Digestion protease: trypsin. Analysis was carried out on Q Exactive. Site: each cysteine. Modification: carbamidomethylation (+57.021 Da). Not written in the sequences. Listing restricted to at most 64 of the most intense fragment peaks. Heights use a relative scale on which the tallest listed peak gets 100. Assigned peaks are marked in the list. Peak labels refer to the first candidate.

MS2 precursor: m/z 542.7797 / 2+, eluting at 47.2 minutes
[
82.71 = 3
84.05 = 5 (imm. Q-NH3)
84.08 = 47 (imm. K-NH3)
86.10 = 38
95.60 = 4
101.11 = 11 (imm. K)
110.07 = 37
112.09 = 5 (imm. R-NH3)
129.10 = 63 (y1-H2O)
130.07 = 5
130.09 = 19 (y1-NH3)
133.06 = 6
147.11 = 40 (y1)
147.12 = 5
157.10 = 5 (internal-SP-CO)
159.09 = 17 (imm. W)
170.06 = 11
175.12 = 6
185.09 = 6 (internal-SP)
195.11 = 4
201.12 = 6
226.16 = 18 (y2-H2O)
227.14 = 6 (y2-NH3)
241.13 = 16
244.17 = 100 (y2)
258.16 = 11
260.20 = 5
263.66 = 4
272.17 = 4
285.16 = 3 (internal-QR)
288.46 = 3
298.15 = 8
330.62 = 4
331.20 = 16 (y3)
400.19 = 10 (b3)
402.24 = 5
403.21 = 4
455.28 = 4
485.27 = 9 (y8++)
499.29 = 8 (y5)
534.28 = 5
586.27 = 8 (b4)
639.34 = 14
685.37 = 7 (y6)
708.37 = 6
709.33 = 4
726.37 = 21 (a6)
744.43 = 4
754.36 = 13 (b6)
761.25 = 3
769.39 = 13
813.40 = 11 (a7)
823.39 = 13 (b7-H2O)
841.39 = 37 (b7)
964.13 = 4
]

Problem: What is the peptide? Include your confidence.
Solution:
1. DQRWPASPK (confidence 99%)

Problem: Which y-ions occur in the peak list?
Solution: y1, y2, y3, y5, y6 and y8.

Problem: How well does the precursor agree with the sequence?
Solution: m/z calculated: 542.7803. Resulting error: -1.2 ppm.

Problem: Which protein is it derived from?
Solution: C2H2-type domain-containing protein (LtaPh_2903700, A0A640KKP7, Leishmania tarentolae), residues 165 to 173.